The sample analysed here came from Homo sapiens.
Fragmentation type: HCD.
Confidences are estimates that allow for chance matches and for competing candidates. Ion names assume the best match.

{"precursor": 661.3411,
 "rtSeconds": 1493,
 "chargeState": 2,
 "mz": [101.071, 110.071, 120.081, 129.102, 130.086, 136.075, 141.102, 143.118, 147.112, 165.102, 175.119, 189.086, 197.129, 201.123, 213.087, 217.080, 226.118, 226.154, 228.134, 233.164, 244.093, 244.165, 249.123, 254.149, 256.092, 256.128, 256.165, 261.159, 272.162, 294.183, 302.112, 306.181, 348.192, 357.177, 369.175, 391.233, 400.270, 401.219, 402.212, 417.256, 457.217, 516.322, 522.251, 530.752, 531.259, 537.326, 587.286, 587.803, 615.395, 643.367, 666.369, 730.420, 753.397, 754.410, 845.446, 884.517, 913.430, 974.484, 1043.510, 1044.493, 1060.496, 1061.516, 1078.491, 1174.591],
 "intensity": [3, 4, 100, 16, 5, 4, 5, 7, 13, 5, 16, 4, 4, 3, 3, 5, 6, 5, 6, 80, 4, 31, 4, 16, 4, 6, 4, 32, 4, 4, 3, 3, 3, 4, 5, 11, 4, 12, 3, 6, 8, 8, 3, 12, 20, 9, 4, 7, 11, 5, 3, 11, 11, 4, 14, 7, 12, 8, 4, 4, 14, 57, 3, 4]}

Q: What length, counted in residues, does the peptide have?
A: It has 11 residues.

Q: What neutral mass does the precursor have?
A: Subtract 1.00728 from the m/z and multiply the result by 2: 1320.668 Da.

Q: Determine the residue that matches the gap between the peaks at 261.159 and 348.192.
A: With a residue mass of 87.032, serine (S) matches the gap of 87.033.

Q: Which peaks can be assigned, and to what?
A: {"y1": 175.119, "y3": 417.256, "y4": 516.322, "y5": 615.395, "y6": 730.420, "y7": 845.446, "y8": 974.484, "y9": 1061.516, "y9 2+": 531.259, "y10": 1174.591, "y10 2+": 587.803, "b2": 261.159, "b3": 348.192, "y9-H2O": 1043.510, "y9-NH3": 1044.493, "y9-H2O 2+": 522.251, "a2": 233.164, "internal-SE-CO": 189.086, "internal-LS": 201.123, "internal-SE": 217.080, "imm F": 120.081}

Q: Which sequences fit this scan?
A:
1) FLSEDDVVNKR, very high